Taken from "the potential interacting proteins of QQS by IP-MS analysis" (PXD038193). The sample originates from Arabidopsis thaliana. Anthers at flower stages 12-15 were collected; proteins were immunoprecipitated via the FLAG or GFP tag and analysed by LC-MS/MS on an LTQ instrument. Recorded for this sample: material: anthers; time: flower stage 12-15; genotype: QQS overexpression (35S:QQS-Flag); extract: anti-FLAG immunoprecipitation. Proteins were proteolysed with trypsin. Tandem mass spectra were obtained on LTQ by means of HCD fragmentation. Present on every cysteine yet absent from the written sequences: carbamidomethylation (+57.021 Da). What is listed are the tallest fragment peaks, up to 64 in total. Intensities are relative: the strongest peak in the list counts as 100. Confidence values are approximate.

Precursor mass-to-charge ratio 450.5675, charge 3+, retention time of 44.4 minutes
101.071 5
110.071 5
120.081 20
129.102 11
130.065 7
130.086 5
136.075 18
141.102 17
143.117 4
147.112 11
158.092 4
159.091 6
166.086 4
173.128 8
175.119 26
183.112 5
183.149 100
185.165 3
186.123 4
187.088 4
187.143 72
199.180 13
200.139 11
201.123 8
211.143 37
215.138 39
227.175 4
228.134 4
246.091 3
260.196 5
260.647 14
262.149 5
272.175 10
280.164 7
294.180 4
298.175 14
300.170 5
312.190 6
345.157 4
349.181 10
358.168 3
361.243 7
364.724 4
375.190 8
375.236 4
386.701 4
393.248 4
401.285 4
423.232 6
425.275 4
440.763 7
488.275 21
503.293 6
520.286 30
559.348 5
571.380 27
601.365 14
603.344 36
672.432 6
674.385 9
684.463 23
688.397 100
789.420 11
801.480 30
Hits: {"NMVESLGVPTFR": "90%"}
Molecular formula: C59H96N16O18S; Error: -0.2 ppm; Share of listed intensity explained: 12%; Bond coverage: 5 of 11; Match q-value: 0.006; Neutral mass: 1348.681 Da; Order not shown by the fragments: N1-M2, E4-V8, T10-F11
Peak annotations:
* 120.081 = imm. F
* 158.092 = y1-NH3
* 175.119 = y1
* 246.091 = b2
* 260.647 = y4(2+)
* 345.157 = b3
* 423.232 = y3
* 520.286 = y4